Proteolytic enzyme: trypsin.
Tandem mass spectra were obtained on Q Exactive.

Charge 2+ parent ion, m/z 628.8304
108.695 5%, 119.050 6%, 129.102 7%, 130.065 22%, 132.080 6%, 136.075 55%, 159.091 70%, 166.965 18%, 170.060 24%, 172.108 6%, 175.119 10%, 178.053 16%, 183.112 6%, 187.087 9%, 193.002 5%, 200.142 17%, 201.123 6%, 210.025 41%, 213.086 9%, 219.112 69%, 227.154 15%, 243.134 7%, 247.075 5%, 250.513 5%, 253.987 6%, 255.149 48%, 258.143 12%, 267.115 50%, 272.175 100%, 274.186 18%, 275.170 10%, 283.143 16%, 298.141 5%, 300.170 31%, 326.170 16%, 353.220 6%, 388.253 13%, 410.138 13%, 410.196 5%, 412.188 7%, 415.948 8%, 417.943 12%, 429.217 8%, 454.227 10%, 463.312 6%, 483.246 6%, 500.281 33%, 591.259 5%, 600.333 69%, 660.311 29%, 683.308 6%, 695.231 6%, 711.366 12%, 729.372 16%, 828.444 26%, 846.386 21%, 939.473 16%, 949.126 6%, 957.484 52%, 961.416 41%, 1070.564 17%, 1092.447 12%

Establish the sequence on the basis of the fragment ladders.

The precursor at m/z 628.8304 with charge 2+ has a neutral mass of 1255.646 Da.

y series (read from the C-terminus; start 19.018, water plus a proton):
y2 275.170: +256.152 = perhaps K + Q (order unknown)
y3 388.253: +113.083 = L/I
y5 600.333: +212.080 = perhaps D + P (order unknown)
y6 729.372: +129.039 = E
y7 828.444: +99.072 = V
y8 957.484: +129.040 = E
y9 1070.564: +113.080 = L/I
Remainder from the last y ion to MH+: 186.09 = W

Reading, N- to C-terminus: WLEVE<212.080>L<256.152> (unresolved stretches are given as masses). Each L may be isoleucine.

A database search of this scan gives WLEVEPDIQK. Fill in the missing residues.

Gap 212.080 -> PD (212.080)
Gap 256.152 -> QK (256.154)
Whole peptide: calculated 1255.645 Da, measured 1255.646.

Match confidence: 99%
Matched peaks: 275.170 y(2), 388.253 y(3), 600.333 y(5), 729.372 y(6), 828.444 y(7), 957.484 y(8), 1070.564 y(9), 300.170 b(2), 129.102 y(1)-H2O, 258.143 y(2)-NH3, 711.366 y(6)-H2O, 939.473 y(8)-H2O, 272.175 a(2), 326.170 int. VEP, 454.227 int. PDIQ, 159.091 immonium W
Apparently also in the isolation window: YMDWC[Carbamidomethyl]PEVR (2+), giving 175.119 y(1), 274.186 y(2), 410.138 b(3), 500.281 y(4), 660.311 y(5), 846.386 y(6), 961.416 y(7)